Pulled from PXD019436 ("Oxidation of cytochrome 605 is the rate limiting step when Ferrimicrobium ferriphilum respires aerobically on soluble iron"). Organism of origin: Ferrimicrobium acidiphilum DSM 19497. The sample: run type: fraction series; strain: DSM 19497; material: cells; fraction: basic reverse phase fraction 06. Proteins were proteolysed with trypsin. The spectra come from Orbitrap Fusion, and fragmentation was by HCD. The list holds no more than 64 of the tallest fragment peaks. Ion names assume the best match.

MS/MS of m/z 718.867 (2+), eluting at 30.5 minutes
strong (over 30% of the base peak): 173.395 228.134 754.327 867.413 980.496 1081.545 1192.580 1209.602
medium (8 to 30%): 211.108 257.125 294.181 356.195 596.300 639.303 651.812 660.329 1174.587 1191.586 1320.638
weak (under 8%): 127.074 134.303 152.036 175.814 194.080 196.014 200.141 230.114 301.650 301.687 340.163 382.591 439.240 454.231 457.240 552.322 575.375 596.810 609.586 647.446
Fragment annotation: y2 +FK 294.181; y5 +SEE 639.303; y6 +D 754.327; y7 +L 867.413; y8 +I 980.496; y9 +T 1081.545; y10 +Q 1209.602; b2 +VQ 228.134; b3 +Q 356.195; b4 +T 457.240; y10-H2O 1191.586; y10-NH3 1192.580; y10-H2O++ 596.300; y11-NH3 1320.638; y11-H2O++ 660.329; b2-NH3 211.108; b5-H2O 552.322; a2 200.141; internal QT 230.114; internal QQ 257.125
Best hit: VQQTILDSEEFK (high)
Modified residues: none
Chemical formula: C63H101N15O23
Matched intensity: 76%
Protein match: site-specific DNA-methyltransferase (adenine-specific) (hsdM, A0A0D8FU30)
Precursor neutral mass: 1435.719 Da
Stretches of unproven order: V1-Q2, S8-E10, F11-K12